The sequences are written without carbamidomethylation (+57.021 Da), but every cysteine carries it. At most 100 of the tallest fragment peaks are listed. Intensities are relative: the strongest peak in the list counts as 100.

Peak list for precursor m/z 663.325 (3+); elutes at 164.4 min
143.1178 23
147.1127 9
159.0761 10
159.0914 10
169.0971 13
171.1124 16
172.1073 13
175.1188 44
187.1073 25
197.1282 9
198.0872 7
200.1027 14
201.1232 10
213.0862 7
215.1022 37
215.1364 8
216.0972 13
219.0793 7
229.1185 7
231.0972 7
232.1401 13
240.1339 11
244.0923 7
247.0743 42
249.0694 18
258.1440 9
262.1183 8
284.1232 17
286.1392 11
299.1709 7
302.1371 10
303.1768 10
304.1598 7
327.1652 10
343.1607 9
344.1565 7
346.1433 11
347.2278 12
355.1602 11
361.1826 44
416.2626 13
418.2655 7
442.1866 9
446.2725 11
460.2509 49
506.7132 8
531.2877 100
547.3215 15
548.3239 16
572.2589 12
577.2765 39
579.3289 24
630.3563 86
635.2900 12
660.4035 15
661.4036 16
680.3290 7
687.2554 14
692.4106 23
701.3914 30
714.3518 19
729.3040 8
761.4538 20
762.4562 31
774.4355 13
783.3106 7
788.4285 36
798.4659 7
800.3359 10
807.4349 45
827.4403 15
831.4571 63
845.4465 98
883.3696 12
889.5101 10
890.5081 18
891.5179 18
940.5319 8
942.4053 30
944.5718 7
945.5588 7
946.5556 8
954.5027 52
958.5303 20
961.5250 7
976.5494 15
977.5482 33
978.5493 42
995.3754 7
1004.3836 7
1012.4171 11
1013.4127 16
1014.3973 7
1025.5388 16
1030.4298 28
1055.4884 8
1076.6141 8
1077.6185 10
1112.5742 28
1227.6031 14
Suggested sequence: VDENNDLTELGSAVAVGER
Conf.: 99%
PTMs: none
Elemental formula: C81H134N24O34
Intensity explained: 40%
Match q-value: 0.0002
Residues whose order the peaks leave open: V1-D2, E3-D6, T8-E9
Labelled peaks: 531.2877: y5+, 845.4465: y9+, 630.3563: y6+, 460.2509: y4+, 175.1188: y1+, 361.1826: y3+, 215.1022: b2+, 788.4285: y8+, 701.3914: y7+, 1030.4298: b9+, 187.1073: a2+, 958.5303: y10+, 1013.4127: b9-NH3+, 827.4403: y9-H2O+, 687.2554: b6+, 216.0972: int. GSA, 883.3696: b8-H2O+, 286.1392: int. VGE, 240.1339: int. LGS-H2O, 1012.4171: b9-H2O+, 800.3359: b7+, 258.1440: int. LGS, 343.1607: int. NDL, 304.1598: y2+, 198.0872: int. GSA-H2O, 783.3106: b7-NH3+, 344.1565: y3-NH3+

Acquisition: The sample: organism: Synechococcus; treatment: uninfected. Peptides were produced with trypsin as the protease. Acquisition details: instrument Q Exactive, fragmentation HCD.